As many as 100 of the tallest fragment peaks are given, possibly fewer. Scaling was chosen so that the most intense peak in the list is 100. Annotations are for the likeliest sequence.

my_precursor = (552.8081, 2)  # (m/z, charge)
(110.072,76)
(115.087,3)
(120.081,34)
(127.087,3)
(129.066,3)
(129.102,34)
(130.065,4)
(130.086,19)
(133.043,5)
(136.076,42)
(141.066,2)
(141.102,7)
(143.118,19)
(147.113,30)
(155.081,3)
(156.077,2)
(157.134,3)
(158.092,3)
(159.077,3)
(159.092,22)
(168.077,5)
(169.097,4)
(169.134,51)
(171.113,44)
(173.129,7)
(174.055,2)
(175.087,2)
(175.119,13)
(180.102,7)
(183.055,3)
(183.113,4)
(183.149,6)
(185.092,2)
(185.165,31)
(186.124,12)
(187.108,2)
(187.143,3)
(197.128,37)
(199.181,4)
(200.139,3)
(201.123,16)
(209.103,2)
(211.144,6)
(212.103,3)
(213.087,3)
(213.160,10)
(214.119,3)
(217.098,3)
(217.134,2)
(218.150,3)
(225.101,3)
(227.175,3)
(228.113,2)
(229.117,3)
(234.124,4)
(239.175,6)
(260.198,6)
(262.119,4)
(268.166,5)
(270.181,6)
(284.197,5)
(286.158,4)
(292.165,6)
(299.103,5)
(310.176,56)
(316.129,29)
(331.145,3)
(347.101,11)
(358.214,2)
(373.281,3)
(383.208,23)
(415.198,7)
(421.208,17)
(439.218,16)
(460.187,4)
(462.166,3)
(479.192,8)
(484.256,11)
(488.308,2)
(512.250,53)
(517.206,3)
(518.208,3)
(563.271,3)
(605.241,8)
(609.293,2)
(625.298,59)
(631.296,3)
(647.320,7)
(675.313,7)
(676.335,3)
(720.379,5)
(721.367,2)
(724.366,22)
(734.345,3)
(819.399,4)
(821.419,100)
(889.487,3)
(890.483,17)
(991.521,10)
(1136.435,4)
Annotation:
- y1 +K, 147.113
- y2 +Y, 310.176
- y3 +E, 439.218
- y4 +W, 625.298
- y5 +V, 724.366
- y6 +P, 821.419
- y8 +GL, 991.521
- b2 +LG, 171.113
- b3 +L, 284.197
- y1-H2O, 129.102
- y1-NH3, 130.086
- y2-H2O, 292.165
- y3-H2O, 421.208
- a2, 143.118
- GLP internal, 268.166
- PVW internal, 383.208
- VWE internal, 415.198
- WEY internal, 479.192
- PVWE internal, 512.250
- PVWEY internal, 675.313
- imm. Y, 136.076
- imm. W, 159.092
Proposed peptides:
* LGLPVWEYK | 0.99
Elemental formula: C55H81N11O13
Theoretical neutral mass: 1103.6015 Da
Precursor error: +0.1 ppm
Intensity explained: 51%
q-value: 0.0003
Order not fixed by the main ion series: none

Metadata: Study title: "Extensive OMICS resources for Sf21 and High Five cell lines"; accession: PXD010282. Species listed for the study: Spodoptera frugiperda and Trichoplusia ni. The protease used was trypsin. Where isotope peaks gave a fragment's charge, it was converted to its singly charged m/z.